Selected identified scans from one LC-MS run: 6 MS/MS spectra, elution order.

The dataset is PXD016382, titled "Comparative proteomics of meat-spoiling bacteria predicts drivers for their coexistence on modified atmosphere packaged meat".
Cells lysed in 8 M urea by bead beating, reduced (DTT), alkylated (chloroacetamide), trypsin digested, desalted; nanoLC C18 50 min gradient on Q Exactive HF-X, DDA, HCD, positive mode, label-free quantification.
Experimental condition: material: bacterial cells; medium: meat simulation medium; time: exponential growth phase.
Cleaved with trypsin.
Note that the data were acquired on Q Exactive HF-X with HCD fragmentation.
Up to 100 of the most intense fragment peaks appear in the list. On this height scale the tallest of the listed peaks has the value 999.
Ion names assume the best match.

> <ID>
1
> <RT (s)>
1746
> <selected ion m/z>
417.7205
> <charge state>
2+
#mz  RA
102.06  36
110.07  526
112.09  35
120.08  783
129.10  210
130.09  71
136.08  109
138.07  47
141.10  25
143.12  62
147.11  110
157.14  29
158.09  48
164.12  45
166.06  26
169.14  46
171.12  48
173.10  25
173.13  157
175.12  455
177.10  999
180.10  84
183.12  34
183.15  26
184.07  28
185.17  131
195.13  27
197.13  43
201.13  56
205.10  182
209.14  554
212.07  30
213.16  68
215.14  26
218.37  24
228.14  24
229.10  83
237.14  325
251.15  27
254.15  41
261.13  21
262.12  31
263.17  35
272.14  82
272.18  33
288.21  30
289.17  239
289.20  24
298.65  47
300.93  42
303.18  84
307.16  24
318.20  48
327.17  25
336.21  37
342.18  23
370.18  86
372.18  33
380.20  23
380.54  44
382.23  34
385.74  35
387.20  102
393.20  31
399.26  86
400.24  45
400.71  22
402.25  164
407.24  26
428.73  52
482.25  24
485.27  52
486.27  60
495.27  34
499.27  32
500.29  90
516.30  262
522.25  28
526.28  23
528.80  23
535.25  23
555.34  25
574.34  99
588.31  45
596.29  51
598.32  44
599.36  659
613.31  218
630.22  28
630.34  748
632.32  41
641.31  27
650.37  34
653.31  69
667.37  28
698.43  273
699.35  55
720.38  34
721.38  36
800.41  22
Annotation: 175.12: y1 +R | 289.17: y2 +N | 402.25: y3 +I | 516.30: y4 +N | 630.34: y5 +N | 205.10: b2 +GF | 158.09: y1-NH3 | 272.14: y2-NH3 | 499.27: y4-NH3 | 613.31: y5-NH3 | 307.16: y5-NH3 2+ | 177.10: a2 | 228.14: internal-NI | 229.10: internal-NN | 262.12: internal-FN | 342.18: internal-NNI | 112.09: imm. R-NH3 | 120.08: imm. F
Likeliest peptide: GFNNINR (99%)
PTMs: none
Molecular formula: C35H55N13O11
Calculated monoisotopic mass: 833.4144 Da
Bonds covered: 5 of 6
Observed mass: 833.426 Da
Apparently also in the isolation window: HVVIPDR/2 at m/z 418.25, with 237.14: b2 | 336.21: b3 | 387.20: y3 | 500.29: y4 | 599.36: y5 | 698.43: y6

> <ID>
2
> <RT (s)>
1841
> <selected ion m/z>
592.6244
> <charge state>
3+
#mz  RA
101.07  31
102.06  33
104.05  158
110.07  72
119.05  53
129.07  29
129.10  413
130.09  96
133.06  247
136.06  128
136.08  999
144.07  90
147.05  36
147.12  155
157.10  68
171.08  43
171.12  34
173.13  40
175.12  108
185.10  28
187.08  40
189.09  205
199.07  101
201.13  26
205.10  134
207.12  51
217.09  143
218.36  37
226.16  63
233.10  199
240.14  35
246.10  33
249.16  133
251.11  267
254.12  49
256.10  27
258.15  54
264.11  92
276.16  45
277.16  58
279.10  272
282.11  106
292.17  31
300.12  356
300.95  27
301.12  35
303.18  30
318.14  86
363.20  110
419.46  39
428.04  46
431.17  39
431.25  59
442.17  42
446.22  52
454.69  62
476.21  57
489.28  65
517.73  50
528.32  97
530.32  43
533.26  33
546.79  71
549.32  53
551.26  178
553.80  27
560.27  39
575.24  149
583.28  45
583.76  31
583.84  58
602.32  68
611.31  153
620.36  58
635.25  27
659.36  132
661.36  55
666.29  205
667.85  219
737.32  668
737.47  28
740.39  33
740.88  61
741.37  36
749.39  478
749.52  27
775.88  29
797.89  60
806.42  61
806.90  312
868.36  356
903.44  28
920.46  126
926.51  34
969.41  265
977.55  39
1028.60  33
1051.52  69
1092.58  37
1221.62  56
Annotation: 147.12: y1 +K | 276.16: y2 +E | 533.26: y4 +EQ | 661.36: y5 +K | 489.28: y8 2+ +TSK | 546.79: y9 2+ +D | 1221.62: y10 +E | 611.31: y10 2+ | 667.85: y11 2+ +L | 749.39: y12 2+ +Y | 806.90: y13 2+ +D | 279.10: b2 +YD | 442.17: b3 +Y | 129.10: y1-H2O | 130.09: y1-NH3 | 258.15: y2-H2O | 740.39: y12-H2O 2+ | 797.89: y13-H2O 2+ | 666.29: b5-H2O | 251.11: a2 | 101.07: imm. Q | 102.06: imm. E | 136.08: imm. Y
Likeliest peptide: YDYLEDTSKKEQEK (99%)
PTMs: none
Molecular formula: C77H118N18O30
Calculated monoisotopic mass: 1774.8261 Da
Bonds covered: 10 of 13
Observed mass: 1774.851 Da
Apparently also in the isolation window: DTTMADGMSEK/2 at m/z 593.25, with 217.09: b2 | 318.14: b3 | 363.20: y3 | 551.26: y5 | 737.32: y7 | 868.36: y8 | 969.41: y9

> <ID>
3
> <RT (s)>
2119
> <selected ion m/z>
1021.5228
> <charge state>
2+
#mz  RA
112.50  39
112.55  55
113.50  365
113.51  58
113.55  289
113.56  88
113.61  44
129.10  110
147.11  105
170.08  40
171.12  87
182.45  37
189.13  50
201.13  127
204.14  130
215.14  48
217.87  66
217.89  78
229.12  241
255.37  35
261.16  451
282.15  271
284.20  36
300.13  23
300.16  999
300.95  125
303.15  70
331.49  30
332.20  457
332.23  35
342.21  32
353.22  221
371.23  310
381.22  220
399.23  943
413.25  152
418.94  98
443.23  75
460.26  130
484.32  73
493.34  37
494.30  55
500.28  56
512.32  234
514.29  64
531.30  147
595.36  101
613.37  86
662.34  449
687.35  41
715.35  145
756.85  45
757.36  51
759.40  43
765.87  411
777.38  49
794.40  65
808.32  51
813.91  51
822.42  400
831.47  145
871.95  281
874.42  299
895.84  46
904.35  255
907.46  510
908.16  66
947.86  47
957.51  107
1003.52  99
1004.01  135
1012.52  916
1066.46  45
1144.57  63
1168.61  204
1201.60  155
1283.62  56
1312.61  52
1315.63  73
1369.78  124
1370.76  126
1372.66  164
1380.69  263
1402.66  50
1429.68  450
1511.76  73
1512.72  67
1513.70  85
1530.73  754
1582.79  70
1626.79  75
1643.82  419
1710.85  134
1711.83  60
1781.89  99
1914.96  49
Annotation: 147.11: y1 +K | 204.14: y2 +G | 261.16: y3 +G | 332.20: y4 +A | 460.26: y5 +Q | 531.30: y6 +A | 662.34: y7 +M | 777.38: y8 +D | 874.42: y9 +P | 1144.57: y12 +GGR | 1201.60: y13 +G | 1315.63: y14 +N | 1372.66: y15 +G | 1429.68: y16 +G | 715.35: y16 2+ | 1530.73: y17 +T | 765.87: y17 2+ | 1643.82: y18 +I | 822.42: y18 2+ | 871.95: y19 2+ +V | 907.46: y20 2+ +A | 229.12: b2 +EV | 300.16: b3 +A | 399.23: b4 +V | 512.32: b5 +I | 613.37: b6 +T | 1012.52: b12 | 1168.61: b13 +R | 1380.69: b15 +PD | 1511.76: b16 +M | 1582.79: b17 +A | 1710.85: b18 +Q | 1781.89: b19 +A | 129.10: y1-H2O | 443.23: y5-NH3 | 1512.72: y17-H2O | 1513.70: y17-NH3 | 756.85: y17-H2O 2+ | 757.36: y17-NH3 2+ | 1626.79: y18-NH3 | 282.15: b3-H2O | 381.22: b4-H2O | 494.30: b5-H2O | 595.36: b6-H2O | 201.13: a2 | 371.23: a4 | 484.32: a5 | 171.12: internal-VA | 215.14: internal-IT
Likeliest peptide: EVAVITGGNGGGRPDMAQAGGK (99%)
PTMs: none
Molecular formula: C83H140N28O30S
Calculated monoisotopic mass: 2041.0011 Da
Bonds covered: 19 of 21
Observed mass: 2041.031 Da

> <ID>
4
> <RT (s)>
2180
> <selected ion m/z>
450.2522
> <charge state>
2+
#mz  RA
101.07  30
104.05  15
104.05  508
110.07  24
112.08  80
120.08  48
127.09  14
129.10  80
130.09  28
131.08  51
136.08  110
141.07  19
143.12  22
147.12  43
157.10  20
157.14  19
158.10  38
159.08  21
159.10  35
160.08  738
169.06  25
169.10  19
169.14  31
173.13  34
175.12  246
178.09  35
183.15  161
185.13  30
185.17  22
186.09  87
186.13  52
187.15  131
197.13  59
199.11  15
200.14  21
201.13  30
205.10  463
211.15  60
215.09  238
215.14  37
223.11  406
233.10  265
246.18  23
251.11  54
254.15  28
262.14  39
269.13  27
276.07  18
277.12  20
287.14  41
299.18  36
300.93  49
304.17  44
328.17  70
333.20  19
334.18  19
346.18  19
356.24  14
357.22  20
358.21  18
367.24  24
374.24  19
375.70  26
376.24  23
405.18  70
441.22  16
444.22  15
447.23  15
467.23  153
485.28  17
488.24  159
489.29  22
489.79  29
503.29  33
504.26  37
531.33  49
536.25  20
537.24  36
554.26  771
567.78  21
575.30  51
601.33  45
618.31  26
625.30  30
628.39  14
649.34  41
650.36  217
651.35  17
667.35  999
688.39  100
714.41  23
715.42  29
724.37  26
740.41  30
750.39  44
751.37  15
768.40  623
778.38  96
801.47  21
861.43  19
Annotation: 147.12: y1 +K | 262.14: y2 +D | 488.24: y4 +PE | 601.33: y5 +L | 714.41: y6 +L | 186.09: b2 +AN | 299.18: b3 +L | 129.10: y1-H2O | 130.09: y1-NH3 | 169.06: b2-NH3 | 158.10: a2
Likeliest peptide: ANLLPEDK (90%)
PTMs: none
Molecular formula: C39H66N10O14
Calculated monoisotopic mass: 898.4760 Da
Bonds covered: 5 of 7
Observed mass: 898.490 Da
Apparently also in the isolation window: MTLSYER/2 at m/z 450.23, with 175.12: y1 | 233.10: b2 | 304.17: y2 | 346.18: b3 | 467.23: y3 | 554.26: y4 | 667.35: y5 | 768.40: y6

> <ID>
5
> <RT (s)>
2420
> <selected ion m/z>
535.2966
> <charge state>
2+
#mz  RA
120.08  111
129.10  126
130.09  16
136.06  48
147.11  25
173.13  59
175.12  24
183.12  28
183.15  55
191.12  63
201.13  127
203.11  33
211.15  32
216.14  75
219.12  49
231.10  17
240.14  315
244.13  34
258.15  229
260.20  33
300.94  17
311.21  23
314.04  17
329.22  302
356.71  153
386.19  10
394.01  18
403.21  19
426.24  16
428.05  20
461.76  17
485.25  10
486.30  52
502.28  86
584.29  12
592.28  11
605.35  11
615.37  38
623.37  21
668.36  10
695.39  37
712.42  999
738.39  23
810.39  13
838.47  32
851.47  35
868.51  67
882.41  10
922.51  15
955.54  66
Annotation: 147.11: y1 +K | 260.20: y2 +I | 486.30: y4 +PE | 738.39: y6 +DH | 851.47: y7 +L | 426.24: y7 2+ | 922.51: y8 +A | 461.76: y8 2+ | 219.12: b2 +FA | 584.29: b5 +LDH | 810.39: b7 +PE | 129.10: y1-H2O | 130.09: y1-NH3 | 605.35: y5-H2O | 191.12: a2 | 120.08: imm. F
Likeliest peptide: FALDHPEIK (90%)
PTMs: none
Molecular formula: C50H76N12O14
Calculated monoisotopic mass: 1068.5604 Da
Bonds covered: 6 of 8
Observed mass: 1068.579 Da
Apparently also in the isolation window: ISGVPIVNNR/2 at m/z 534.82, with 175.12: y1 | 201.13: b2 | 258.15: b3 | 403.21: y3 | 502.28: y4 | 615.37: y5 | 712.42: y6 | 868.51: y8 | 955.54: y9

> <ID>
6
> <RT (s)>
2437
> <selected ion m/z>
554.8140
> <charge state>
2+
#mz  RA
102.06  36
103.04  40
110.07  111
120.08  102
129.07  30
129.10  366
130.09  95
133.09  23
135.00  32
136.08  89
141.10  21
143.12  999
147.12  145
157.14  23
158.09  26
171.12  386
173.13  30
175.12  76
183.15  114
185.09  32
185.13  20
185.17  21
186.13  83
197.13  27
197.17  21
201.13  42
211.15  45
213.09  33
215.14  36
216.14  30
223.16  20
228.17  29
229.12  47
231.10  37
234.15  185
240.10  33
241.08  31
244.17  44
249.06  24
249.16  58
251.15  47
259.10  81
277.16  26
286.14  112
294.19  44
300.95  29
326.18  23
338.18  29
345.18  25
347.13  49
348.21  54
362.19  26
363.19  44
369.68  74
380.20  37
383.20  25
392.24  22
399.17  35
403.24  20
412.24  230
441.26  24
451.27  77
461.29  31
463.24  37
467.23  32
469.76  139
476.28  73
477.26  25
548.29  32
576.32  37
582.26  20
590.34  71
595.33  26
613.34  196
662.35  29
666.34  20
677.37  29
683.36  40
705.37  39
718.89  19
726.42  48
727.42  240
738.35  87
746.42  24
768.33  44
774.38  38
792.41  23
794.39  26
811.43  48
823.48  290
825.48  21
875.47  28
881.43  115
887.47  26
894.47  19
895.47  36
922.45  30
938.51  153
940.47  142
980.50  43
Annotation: 147.12: y1 +K | 234.15: y2 +S | 363.19: y3 +E | 476.28: y4 +L | 613.34: y5 +H | 726.42: y6 +I | 823.48: y7 +P | 412.24: y7 2+ | 938.51: y8 +D | 469.76: y8 2+ | 171.12: b2 +GI | 286.14: b3 +D | 383.20: b4 +P | 875.47: b8 | 129.10: y1-H2O | 130.09: y1-NH3 | 216.14: y2-H2O | 345.18: y3-H2O | 595.33: y5-H2O | 403.24: y7-H2O 2+ | 143.12: a2 | 183.15: internal-PI-CO | 185.09: internal-DP-CO | 201.13: internal-ID-CO | 211.15: internal-PI | 213.09: internal-DP | 223.16: internal-IH-CO | 229.12: internal-ID | 251.15: internal-IH | 326.18: internal-IDP | 348.21: internal-PIH | 362.19: internal-HLE-H2O | 380.20: internal-HLE | 461.29: internal-PIHL | 463.24: internal-DPIH | 467.23: internal-HLES | 590.34: internal-PIHLE | 677.37: internal-PIHLES | 102.06: imm. E | 110.07: imm. H
Likeliest peptide: GIDPIHLESK (99%)
PTMs: none
Molecular formula: C49H81N13O16
Calculated monoisotopic mass: 1107.5924 Da
Bonds covered: 8 of 9
Observed mass: 1107.613 Da